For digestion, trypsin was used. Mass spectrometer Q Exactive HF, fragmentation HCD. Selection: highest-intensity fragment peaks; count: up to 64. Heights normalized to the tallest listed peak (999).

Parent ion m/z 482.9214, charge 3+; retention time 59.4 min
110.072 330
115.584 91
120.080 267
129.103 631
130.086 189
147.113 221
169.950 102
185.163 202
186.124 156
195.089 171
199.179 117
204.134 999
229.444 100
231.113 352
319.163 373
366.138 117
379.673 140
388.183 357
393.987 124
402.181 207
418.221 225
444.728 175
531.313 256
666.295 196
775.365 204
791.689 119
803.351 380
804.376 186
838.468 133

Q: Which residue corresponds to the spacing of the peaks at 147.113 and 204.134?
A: The difference is 57.021, which corresponds to glycine (G), residue mass 57.021.

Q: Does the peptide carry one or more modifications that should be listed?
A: Yes - cyclisation to pyroglutamate on the N-terminus.

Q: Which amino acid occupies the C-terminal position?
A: Lysine (K).

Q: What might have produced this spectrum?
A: [Gln->pyro-Glu]-QFVNHGHILVDGK (near certain, 99%)

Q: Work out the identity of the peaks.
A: 147.113 is y1; 204.134 is y2; 319.163 is y3; 531.313 is y5; 838.468 is y8; 666.295 is b6; 803.351 is b7; 402.181 is b7²⁺; 129.103 is y1-H2O; 130.086 is y1-NH3; 186.124 is y2-H2O; 231.113 is a2; 775.365 is a7; 195.089 is internal-HG; 110.072 is immonium H; 120.080 is immonium F

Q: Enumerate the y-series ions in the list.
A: y1, y2, y3, y5 and y8.

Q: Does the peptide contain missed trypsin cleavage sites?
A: No.

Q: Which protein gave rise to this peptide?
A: Small ribosomal subunit protein uS4 (rpsD, Q04MZ3, Streptococcus pneumoniae), residues 113 to 125.

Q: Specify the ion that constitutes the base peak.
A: m/z 204.134: y2, the last 2 residues (GK), charge 1+.